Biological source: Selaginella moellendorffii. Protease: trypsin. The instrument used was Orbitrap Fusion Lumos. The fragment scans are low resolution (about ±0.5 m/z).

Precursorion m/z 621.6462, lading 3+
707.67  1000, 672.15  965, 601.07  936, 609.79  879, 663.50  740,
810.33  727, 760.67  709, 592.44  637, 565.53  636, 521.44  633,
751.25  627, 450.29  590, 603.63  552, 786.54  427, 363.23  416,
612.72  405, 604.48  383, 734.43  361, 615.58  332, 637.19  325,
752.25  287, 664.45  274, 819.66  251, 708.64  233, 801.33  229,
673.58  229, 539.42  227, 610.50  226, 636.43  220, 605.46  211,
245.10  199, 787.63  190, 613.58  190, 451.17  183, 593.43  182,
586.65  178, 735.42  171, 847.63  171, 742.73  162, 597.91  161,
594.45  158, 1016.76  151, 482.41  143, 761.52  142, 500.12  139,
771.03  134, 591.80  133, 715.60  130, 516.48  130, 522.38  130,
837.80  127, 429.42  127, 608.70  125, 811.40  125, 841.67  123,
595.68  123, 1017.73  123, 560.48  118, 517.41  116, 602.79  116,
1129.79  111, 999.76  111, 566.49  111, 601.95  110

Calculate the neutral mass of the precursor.
A neutral mass of 1861.917 Da follows from (m/z − 1.00728) × 3.

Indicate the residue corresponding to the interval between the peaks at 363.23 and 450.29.
The gap comes to 87.06. The residue that fits is serine (S), residue mass 87.03.

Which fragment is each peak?
245.10: b2 | 363.23: y3 | 450.29: y4 | 451.17: y4 13C | 521.44: y5 | 522.38: y5 13C | 539.42: y11(2+) | 560.48: b5 | 565.53: b10(2+) | 592.44: y6 | 593.43: y6 13C | 601.07: b11(2+) | 636.43: b12(2+) | 663.50: y7 | 664.45: y7 13C | 672.15: b13(2+) | 673.58: b6 | 707.67: b14(2+) | 734.43: y8 | 735.42: y8 13C | 751.25: b15(2+) | 760.67: y15(2+) | 786.54: b7 | 787.63: b7 13C | 810.33: y16(2+) | 847.63: y9 | 1129.79: b10

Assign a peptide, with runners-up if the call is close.
DEVSELITELAAAASSEK - very strong

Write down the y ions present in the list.
y3, y4, y5, y6, y7, y8, y9, y11, y15 and y16.